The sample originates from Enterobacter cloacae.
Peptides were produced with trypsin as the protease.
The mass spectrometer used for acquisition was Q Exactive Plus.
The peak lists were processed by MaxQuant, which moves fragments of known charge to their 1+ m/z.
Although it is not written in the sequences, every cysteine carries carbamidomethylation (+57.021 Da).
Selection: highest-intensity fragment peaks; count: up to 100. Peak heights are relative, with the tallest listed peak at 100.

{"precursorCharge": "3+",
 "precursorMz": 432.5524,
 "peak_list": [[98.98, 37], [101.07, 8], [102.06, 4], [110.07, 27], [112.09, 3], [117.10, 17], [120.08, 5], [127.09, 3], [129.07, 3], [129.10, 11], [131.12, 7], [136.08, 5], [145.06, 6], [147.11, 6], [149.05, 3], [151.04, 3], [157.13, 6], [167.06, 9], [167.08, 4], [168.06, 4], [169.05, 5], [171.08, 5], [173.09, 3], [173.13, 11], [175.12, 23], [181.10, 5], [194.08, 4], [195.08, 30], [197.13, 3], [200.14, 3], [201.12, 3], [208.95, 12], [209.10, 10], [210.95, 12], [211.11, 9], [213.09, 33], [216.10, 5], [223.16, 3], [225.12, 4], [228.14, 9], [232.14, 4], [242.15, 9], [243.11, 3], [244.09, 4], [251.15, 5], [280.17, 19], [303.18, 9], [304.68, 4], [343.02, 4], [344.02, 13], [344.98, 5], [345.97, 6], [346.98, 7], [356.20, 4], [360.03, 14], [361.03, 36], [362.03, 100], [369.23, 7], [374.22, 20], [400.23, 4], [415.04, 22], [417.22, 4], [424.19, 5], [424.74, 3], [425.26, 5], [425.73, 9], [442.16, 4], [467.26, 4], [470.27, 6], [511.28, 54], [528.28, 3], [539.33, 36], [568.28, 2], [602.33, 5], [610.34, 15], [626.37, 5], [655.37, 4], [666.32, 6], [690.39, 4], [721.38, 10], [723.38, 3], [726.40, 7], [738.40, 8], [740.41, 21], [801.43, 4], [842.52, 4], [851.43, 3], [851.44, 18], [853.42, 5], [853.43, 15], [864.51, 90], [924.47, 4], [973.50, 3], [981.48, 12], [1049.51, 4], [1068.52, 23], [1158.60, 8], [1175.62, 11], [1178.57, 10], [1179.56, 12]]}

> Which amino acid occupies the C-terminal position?
The residue is arginine (R).

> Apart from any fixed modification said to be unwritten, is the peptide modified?
No, there is none to report.

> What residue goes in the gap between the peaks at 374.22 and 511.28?
A gap of 137.06 fits histidine (H), residue mass 137.06.

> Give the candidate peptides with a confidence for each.
VQSGADQVHAAGR, probability 0.99

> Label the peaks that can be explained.
- 101.07: immonium Q
- 110.07: immonium H
- 112.09: immonium R-NH3
- 175.12: y1
- 200.14: a2
- 211.11: b2-NH3
- 216.10: int(SGA)
- 228.14: b2
- 232.14: y2
- 244.09: int(GAD)
- 303.18: y3
- 374.22: y4
- 511.28: y5
- 610.34: y6
- 721.38: y7-NH3
- 738.40: y7
- 853.42: y8
- 924.47: y9
- 981.48: y10
- 1068.52: y11
- 1178.57: y12-H2O
- 1179.56: y12-NH3

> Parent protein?
PAS domain-containing protein (HWQ14_08200, A0A7H8UCN7), residues 418 to 430; it is shared, with other genes numbering 1.

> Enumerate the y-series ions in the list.
y1, y2, y3, y4, y5, y6, y7, y8, y9, y10 and y11.